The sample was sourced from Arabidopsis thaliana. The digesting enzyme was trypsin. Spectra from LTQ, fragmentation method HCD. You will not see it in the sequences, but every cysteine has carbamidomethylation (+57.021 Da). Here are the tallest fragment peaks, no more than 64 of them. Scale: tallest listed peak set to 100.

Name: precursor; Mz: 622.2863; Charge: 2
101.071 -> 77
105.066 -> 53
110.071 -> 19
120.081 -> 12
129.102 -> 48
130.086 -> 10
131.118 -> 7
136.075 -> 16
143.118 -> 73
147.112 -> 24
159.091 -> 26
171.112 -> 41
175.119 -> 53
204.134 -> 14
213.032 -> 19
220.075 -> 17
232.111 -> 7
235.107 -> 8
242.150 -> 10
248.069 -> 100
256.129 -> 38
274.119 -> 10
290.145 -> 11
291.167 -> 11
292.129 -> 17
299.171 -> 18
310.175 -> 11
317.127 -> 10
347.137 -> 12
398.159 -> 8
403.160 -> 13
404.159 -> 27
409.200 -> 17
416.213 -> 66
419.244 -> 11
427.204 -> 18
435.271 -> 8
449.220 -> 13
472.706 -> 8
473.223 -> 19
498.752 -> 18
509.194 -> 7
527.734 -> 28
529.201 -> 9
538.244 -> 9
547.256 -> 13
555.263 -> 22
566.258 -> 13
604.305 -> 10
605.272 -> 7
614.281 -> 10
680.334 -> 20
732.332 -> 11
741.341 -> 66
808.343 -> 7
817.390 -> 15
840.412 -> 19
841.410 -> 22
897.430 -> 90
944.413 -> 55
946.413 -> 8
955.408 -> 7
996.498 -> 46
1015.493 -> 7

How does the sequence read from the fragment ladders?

The precursor has m/z 622.2863 and charge 2+, which gives a neutral mass of 1242.558 Da.

In the y series, reading runs from the C-terminus and begins at water plus a proton (19.018):
y1 175.119: +156.101 = R
y2 290.145: +115.026 = D
y3 427.204: +137.059 = H
y4 555.263: +128.059 = Q
y5 741.341: +186.078 = W
y6 840.412: +99.071 = V
y7 897.430: +57.018 = G
y8 996.498: +99.068 = V
Whole peptide (MH+) minus the last y ion: 247.07 = a gap that could be C(+57.02) + S

Take a proton (1.007) as the start and read the b series from the N-terminus:
b2 248.069: +247.062 = a gap that could be C(+57.02) + S
b3 347.137: +99.068 = V
b4 404.159: +57.022 = G

Reading, N- to C-terminus: (247.062 Da)VGVWQHDR (unresolved stretches are given as masses).

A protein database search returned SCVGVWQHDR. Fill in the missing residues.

The gap of 247.062 is SC[Carbamidomethyl], calculated 247.063.
Total: 1242.556 Da calculated, 1242.558 Da from the precursor.

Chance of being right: 99%
Ion assignments:
immonium Q 101.071
immonium H 110.071
immonium W 159.091
y1+ 175.119
a2+ 220.075
b2+ 248.069
y2+ 290.145
internal CVG 317.127
b3+ 347.137
b4+ 404.159
y3+ 427.204
y7++ 449.220
y8++ 498.752
y4+ 555.263
y5+ 741.341
y6+ 840.412
y7+ 897.430
y8+ 996.498